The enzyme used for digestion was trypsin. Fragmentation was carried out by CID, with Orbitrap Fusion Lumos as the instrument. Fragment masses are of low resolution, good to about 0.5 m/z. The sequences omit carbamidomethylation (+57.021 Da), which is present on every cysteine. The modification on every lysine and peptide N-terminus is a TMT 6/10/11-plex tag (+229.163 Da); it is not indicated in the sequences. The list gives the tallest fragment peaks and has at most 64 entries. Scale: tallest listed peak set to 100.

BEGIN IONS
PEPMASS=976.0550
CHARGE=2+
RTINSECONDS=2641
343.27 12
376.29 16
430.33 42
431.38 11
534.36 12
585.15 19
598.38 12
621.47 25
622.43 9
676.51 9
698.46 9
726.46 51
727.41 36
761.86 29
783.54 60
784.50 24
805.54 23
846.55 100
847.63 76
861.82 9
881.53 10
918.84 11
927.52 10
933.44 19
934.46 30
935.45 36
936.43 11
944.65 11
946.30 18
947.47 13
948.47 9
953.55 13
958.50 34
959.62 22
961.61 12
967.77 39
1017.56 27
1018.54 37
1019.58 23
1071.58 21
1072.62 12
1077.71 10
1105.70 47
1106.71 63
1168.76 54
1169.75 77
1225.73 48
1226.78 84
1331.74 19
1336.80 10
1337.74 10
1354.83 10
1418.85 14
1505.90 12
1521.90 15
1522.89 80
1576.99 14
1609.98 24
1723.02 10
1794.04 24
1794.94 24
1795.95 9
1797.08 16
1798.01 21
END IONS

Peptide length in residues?
15 residues long.

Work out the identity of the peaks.
376.29	y_1 +K
534.36	y_3 +SA
621.47	y_4 +S
846.55	y_6 +PQ
1071.58	y_8 +PQ
1168.76	y_9 +P
585.15	y_9 2+
1225.73	y_10 +G
1521.90	y_13 +PAQ
343.27	b_1 +L
430.33	b_2 +S
598.38	b_4 +PA
726.46	b_5 +Q
783.54	b_6 +G
1105.70	b_9 +PPQ
1336.80	y_11-NH3
698.46	a_5
1077.71	a_9
431.38	b_2 iso1
622.43	y_4 iso1
784.50	b_6 iso1
1072.62	y_8 iso1
1337.74	y_11-NH3 iso1

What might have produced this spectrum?
- LSPAQGPPQPQSSAK (confidence 99%)

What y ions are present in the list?
y1, y3, y4, y6, y8, y9, y10 and y13.

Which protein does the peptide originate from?
WD repeat-containing protein 91 (WDR91, A4D1P6), residues 276 to 290.